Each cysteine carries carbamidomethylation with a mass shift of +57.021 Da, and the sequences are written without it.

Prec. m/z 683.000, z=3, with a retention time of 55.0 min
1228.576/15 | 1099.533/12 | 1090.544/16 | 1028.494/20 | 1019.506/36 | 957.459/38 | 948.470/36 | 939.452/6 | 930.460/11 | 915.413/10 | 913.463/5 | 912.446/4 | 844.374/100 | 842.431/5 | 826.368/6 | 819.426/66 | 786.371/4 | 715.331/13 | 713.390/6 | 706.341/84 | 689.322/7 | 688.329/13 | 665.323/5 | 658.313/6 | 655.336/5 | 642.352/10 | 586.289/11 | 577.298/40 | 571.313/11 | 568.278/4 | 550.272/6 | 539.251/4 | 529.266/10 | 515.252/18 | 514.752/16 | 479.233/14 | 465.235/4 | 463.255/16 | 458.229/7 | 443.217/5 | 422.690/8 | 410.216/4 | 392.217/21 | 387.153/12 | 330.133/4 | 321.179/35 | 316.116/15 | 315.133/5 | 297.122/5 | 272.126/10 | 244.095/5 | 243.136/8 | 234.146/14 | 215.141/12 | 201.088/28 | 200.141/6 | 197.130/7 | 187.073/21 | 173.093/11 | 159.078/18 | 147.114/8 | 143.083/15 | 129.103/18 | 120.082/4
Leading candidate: DAEAKAEEIAAEIENAASSK
P(correct): 99%
PTMs: none | Formula: C84H139N23O36 | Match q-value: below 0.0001 | Residues the ladder does not order: D1-A2
Ions assigned:
| m/z | ion |
|---|---|
| 844.37 | b8 |
| 706.34 | y7 |
| 819.43 | y8 |
| 577.30 | y6 |
| 957.46 | b9 |
| 948.47 | y9 |
| 1019.51 | y10 |
| 321.18 | y3 |
| 201.09 | internal AE |
| 187.07 | b2 |
| 392.22 | y4 |
| 1028.49 | b10 |
| 159.08 | a2 |
| 129.10 | y1-H2O |
| 515.25 | b5 |
| 463.26 | y5 |
| 1090.54 | y11 |
| 514.75 | b10^2 |
| 1228.58 | b12 |
| 316.12 | b3 |
| 143.08 | internal AA |
| 479.23 | b9^2 |
| 234.15 | y2 |
| 688.33 | y7-H2O |
| 715.33 | b7 |
| 215.14 | internal EI-CO |
| 1099.53 | b11 |
| 387.15 | b4 |
| 173.09 | internal AE-CO |
| 586.29 | b6 |
| 930.46 | y9-H2O |
| 272.13 | internal AEA |
| 243.14 | internal EI |
| 147.11 | y1 |
| 422.69 | b8^2 |
| 458.23 | internal KAEE |
| 550.27 | b11^2 |
| 939.45 | b9-H2O |
| 200.14 | internal AK |
| 826.37 | b8-H2O |
| 315.13 | internal ENA |
| 244.10 | internal EN |
| 443.22 | internal AEEI |
| 297.12 | internal ENA-H2O |
| 330.13 | internal AEE |
| 410.22 | y8^2 |
| 568.28 | b6-H2O |

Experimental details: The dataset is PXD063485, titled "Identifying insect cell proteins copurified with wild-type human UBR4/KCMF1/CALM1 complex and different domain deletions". The origin of the sample is Trichoplusia ni. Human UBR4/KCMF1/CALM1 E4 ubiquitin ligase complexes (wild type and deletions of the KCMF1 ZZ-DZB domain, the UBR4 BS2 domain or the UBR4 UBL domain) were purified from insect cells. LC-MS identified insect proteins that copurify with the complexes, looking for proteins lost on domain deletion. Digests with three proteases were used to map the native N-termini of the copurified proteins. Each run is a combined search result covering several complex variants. Experimental condition: strain: High Five cells; material: purified recombinant human UBR4/KCMF1/CALM1 complex with copurified insect proteins; extract: HisTrap affinity and size-exclusion purification. Enzymatic digestion was performed using trypsin. Acquisition: HCD on Orbitrap Exploris 480.